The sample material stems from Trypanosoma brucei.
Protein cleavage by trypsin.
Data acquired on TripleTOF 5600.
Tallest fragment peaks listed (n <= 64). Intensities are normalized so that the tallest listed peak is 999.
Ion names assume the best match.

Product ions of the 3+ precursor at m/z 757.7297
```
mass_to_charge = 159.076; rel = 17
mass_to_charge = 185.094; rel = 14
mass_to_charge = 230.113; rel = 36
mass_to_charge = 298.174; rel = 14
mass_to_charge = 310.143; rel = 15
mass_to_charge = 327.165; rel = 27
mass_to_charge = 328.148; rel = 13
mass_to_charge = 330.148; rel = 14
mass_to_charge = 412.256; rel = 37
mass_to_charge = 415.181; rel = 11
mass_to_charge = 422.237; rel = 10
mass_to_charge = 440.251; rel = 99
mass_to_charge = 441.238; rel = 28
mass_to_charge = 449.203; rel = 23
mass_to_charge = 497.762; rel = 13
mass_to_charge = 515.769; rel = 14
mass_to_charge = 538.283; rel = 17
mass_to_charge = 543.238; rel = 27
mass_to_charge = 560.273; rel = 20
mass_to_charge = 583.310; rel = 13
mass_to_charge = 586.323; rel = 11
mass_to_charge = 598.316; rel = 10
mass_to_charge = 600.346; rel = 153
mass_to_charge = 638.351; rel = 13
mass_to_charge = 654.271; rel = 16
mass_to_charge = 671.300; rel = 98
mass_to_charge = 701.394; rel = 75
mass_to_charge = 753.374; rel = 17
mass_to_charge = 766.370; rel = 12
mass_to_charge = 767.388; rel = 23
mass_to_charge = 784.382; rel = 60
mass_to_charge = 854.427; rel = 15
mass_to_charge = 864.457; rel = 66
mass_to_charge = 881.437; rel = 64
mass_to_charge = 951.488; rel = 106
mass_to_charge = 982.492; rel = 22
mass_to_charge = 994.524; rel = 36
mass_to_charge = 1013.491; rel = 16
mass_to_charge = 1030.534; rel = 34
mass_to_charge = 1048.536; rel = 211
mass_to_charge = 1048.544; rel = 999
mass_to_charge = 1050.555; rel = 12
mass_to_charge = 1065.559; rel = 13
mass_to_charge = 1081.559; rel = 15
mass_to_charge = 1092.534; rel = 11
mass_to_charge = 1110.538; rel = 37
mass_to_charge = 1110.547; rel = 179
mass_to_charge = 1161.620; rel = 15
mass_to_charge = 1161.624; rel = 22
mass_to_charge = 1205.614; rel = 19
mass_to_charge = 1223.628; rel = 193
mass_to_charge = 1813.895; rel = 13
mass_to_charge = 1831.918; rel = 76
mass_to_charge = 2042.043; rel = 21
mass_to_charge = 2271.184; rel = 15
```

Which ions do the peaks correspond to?
159.076: b(2), 185.094: int PS, 230.113: b(3), 298.174: int IPS, 310.143: int PTE-18, 327.165: b(4), 328.148: int PTE, 412.256: a(5), 415.181: int PTES, 422.237: b(5)-18, 440.251: b(5), 441.238: int LPTE, 449.203: int PSYT, 515.769: y(9)-18^2+, 538.283: int PLPTE, 543.238: int PTESQ, 600.346: y(5), 638.351: b(7), 671.300: int PTESQQ, 701.394: y(6), 767.388: b(8), 854.427: b(9), 864.457: y(7), 951.488: y(8), 982.492: b(10), 1030.534: y(9)-18, 1048.536: y(19)-17^2+, 1048.544: y(9), 1110.538: b(11), 1161.624: y(10), 1205.614: b(12)-18, 1223.628: b(12), 1813.895: y(16)-18, 1831.918: y(16), 2042.043: y(18), 2271.184: parent

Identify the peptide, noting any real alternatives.
1. SAAPLPTESQQIPSYTPLQSR [0.99]

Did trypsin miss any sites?
Missed sites: 0.

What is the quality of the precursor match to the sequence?
Computed m/z 757.7254, giving +5.7 ppm error.

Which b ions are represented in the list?
b2, b3, b4, b5, b7, b8, b9, b10, b11 and b12.

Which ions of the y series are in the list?
y5, y6, y7, y8, y9, y10, y16 and y18.